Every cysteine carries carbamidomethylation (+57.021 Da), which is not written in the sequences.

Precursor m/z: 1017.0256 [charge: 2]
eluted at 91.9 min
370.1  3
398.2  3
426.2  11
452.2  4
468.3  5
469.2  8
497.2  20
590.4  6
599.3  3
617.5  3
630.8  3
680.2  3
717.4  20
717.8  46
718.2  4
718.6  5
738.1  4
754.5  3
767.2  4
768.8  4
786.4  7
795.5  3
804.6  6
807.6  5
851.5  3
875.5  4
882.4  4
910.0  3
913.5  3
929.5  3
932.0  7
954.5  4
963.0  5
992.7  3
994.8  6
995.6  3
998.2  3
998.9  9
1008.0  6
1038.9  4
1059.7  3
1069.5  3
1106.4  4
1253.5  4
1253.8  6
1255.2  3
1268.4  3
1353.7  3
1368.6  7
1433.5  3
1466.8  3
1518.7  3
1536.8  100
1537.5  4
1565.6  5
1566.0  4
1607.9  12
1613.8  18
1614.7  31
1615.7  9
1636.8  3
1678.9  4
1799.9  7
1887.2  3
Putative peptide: AVLAAAPADGNSIDSIVAYSK
How sure: 0.99
Modified residues: none | Theoretical neutral mass: 2032.0477 Da | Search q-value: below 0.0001 | Residues whose order the peaks leave open: A1-V2, P7-A8, D9-S12, D14-S15, S20-K21
Ions assigned: [(398.2, "a5"), (426.2, "b5"), (468.3, "y4"), (497.2, "b6"), (804.6, "y16++"), (875.5, "y18++"), (882.4, "y8"), (932.0, "y19++"), (995.6, "y9"), (1008.0, "p-H2O++"), (1353.7, "b15"), (1368.6, "y13"), (1466.8, "b16"), (1518.7, "y15-H2O"), (1536.8, "y15"), (1566.0, "b17"), (1607.9, "y16"), (1636.8, "b18"), (1678.9, "y17"), (1799.9, "b19")]

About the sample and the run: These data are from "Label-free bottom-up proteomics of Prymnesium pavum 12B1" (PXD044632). Source species: Prymnesium parvum. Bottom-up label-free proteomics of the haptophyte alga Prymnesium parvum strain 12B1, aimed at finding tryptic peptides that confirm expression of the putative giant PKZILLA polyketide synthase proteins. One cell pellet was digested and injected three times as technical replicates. Experimental condition: strain: 12B1; material: lyophilized cell pellet; extract: tryptic peptides (urea/SDS lysate). Proteins were digested with trypsin. MS/MS on Orbitrap Fusion, fragmentation by CID. Fragment masses are of low resolution, good to about 0.5 m/z.